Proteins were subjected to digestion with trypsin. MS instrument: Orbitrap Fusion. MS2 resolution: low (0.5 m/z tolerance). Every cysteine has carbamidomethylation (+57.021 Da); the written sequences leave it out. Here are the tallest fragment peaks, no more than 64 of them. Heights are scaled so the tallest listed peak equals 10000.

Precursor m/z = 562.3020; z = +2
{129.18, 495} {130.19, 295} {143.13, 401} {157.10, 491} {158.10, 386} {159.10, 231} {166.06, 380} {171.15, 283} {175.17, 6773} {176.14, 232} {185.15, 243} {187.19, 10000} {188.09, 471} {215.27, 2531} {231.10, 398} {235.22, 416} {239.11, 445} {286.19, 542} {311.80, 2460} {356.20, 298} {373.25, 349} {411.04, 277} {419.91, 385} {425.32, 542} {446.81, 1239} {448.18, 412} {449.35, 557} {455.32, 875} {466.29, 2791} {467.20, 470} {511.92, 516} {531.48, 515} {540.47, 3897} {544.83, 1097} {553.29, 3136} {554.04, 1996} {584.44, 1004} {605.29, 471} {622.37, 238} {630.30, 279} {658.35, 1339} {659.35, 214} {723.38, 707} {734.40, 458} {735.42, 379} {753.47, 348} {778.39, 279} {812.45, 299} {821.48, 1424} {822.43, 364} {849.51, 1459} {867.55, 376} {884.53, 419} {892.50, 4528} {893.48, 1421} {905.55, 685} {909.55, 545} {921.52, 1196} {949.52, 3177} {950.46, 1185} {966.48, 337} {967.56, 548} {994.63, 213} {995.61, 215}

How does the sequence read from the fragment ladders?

With m/z 562.3020 and charge 2+, the precursor has a neutral mass of 1122.589 Da.

y ions: C-terminus first, starting mass water plus a proton (19.018):
y1 175.17: +156.15 = R
y? 466.29: +291.12 = a gap consistent with C(+57.02) + M, or K/Q + Y
y? 622.37: +156.08 = R
y? 909.55: +287.18 = a gap consistent with M + R, or T + W
What is left from the last y ion to MH+: 214.05 = a gap consistent with D + V, or L/I + T

Reading from the N-terminal end, the b series starts at a proton (1.007):
b2 215.27: +214.26 = a gap consistent with D + V, or L/I + T
b3 286.19: +70.92 = A
b4 373.25: +87.06 = S
b6 658.35: +285.10 = a gap consistent with E + R, or V + W
b8 812.45: +154.10 = a gap consistent with G + P
b9 949.52: +137.07 = H
MH+ less water exceeds the last b ion by 156.07, corresponding to R

Between the cleavages of b 373.25 and y 622.37, by the precursor mass: 128.98 = E

Combined: [214.26 Da]ASER[154.10 Da]HR. These steps give only the mass of each gap.

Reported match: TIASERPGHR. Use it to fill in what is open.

214.26 = TI (calculated 214.132)
154.10 = PG (calculated 154.074)
The peptide's calculated mass is 1122.589 Da.

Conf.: 0.99
What each peak is: 187.19 [a2] | 175.17 [y1] | 892.50 [y8-NH3] | 949.52 [b9] | 553.29 [precursor-H2O(2+)] | 466.29 [y4] | 215.27 [b2] | 311.80 [y5(2+)] | 821.48 [y7-NH3] | 893.48 [y8-NH3 isotope] | 658.35 [b6] | 921.52 [a9] | 950.46 [b9 isotope] | 455.32 [y8(2+)] | 449.35 [y4-NH3] | 909.55 [y8] | 286.19 [b3] | 511.92 [y9(2+)] | 157.10 [y1-H2O] | 605.29 [y5-NH3] | 467.20 [y4 isotope] | 734.40 [y6-NH3] | 448.18 [y4-H2O] | 822.43 [y7-NH3 isotope] | 373.25 [b4] | 812.45 [b8] | 622.37 [y5] | 659.35 [b6 isotope]